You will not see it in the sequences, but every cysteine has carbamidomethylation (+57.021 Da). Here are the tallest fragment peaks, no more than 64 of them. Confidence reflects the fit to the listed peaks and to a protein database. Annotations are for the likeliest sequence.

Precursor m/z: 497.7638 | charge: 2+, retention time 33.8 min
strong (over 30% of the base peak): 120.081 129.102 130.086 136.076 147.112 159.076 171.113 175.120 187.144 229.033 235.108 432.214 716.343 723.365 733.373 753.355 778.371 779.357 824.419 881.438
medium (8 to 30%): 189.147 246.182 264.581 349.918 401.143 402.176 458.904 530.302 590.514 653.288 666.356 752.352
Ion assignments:
147.112 → y1
246.182 → y2
666.356 → y6
723.365 → y7
824.419 → y8
881.438 → y9
171.113 → b2
129.102 → y1-H2O
130.086 → y1-NH3
432.214 → y9-H2O^2
136.076 → imm. Y
Rank 1: LGTGGAYEVK 0.99
Elemental formula: C44H71N11O15
Precursor error: -0.1 ppm
Matched intensity: 38%
Bond coverage: 6 of 9
From protein: Microtubule-associated serine/threonine-protein kinase 4 (MAST4, O15021)
Order taken from the database: G5-E8

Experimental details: The biological material was derived from Homo sapiens. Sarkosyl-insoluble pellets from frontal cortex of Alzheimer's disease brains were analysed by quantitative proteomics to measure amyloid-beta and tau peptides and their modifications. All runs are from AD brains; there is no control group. Conditions of this sample: material: frontal cortex; clinical group: Alzheimer's disease. Cleavage enzyme: trypsin. Mass spectrometer Orbitrap Eclipse, fragmentation HCD.